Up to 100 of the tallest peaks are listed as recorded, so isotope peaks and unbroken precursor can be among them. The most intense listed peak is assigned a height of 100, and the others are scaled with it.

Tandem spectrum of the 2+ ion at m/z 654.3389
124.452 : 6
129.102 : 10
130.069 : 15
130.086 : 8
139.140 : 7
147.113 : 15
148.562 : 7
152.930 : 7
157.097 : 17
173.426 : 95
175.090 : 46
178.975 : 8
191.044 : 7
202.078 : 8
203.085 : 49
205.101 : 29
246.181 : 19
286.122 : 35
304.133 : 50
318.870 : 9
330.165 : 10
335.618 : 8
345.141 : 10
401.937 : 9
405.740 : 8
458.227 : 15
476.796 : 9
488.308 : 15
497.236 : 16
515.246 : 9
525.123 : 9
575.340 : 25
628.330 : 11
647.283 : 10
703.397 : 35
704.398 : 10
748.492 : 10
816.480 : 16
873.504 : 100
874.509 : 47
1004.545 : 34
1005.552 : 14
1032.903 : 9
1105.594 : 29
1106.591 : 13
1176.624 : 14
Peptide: MATMGIQSEIVK
Certainty: very strong
Mods: none | Calculated monoisotopic mass: 1306.6625 Da | Error: +0.6 ppm | Bonds covered: 10 of 11 | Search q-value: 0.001 | Neutral mass: 1306.663 Da | Residues whose order the peaks leave open: E9-I10
Fragment ions:
873.504	y8
304.133	b3
203.085	b2
874.509	y8 iso1
175.090	a2
703.397	y6
286.122	b3-18
1004.545	y9
1105.594	y10
575.340	y5
246.181	y2
816.480	y7
488.308	y4
147.113	y1
458.227	internal IQSE
1176.624	y11
1005.552	y9 iso1
1106.591	y10 iso1
345.141	internal QSE
129.102	y1-18
330.165	internal SEI
704.398	y6 iso1
130.086	y1-17

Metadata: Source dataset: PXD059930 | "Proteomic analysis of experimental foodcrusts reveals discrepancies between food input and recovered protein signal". Digestion enzyme: trypsin. Acquired on Orbitrap Fusion with HCD.